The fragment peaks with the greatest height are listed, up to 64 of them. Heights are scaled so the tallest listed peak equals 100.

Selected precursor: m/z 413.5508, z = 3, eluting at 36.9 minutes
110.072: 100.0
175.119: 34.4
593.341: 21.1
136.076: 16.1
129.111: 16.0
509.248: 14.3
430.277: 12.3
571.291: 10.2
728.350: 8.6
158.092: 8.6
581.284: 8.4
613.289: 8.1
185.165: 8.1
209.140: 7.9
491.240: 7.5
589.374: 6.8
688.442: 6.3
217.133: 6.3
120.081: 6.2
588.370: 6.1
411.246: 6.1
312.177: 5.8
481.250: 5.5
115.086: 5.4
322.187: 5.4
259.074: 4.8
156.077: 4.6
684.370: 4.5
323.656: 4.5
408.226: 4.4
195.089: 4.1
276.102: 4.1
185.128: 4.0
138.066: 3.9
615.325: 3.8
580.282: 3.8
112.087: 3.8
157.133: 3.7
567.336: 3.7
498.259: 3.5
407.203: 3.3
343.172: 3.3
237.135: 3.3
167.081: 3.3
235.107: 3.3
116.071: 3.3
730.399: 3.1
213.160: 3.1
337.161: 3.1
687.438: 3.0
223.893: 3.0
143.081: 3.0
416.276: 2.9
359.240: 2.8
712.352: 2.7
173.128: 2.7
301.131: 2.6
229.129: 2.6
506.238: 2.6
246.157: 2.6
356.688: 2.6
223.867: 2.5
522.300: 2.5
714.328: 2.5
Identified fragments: 110.072 -> immonium H | 175.119 -> y1 | 593.341 -> y5 | 136.076 -> immonium Y | 509.248 -> b6 | 430.277 -> y4 | 158.092 -> y1-NH3 | 491.240 -> b6-H2O | 481.250 -> a6 | 323.656 -> b7++ | 195.089 -> b2 | 185.128 -> internal AL | 112.087 -> immonium R-NH3 | 157.133 -> internal AL-CO | 235.107 -> internal YA | 730.399 -> y6 | 359.240 -> y3 | 301.131 -> internal HY | 229.129 -> y2-NH3 | 246.157 -> y2
Best candidate: HGGGSLHYALAR, 0.99
Chemical formula: C54H83N19O15 | Precursor mass error: -0.8 ppm | Matched intensity: 54% | From protein: Neurofilament heavy polypeptide (NEFH, P12036) | Position in protein: 19-30 | Species: Homo sapiens | Measured neutral mass: 1237.631 Da | Order not shown by the fragments: H1-G2, G3-L6

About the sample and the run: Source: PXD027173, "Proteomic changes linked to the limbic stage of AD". Derived from Homo sapiens. The sample: material: brain tissue, entorhinal cortex; clinical group: Alzheimer's disease (Braak stage III-IV); extract: NAS-d3 chemical acetylation, unenriched peptides (global proteome and acetylome). The proteins underwent trypsin digestion. Tandem mass spectra were obtained on Q Exactive HF by means of HCD fragmentation.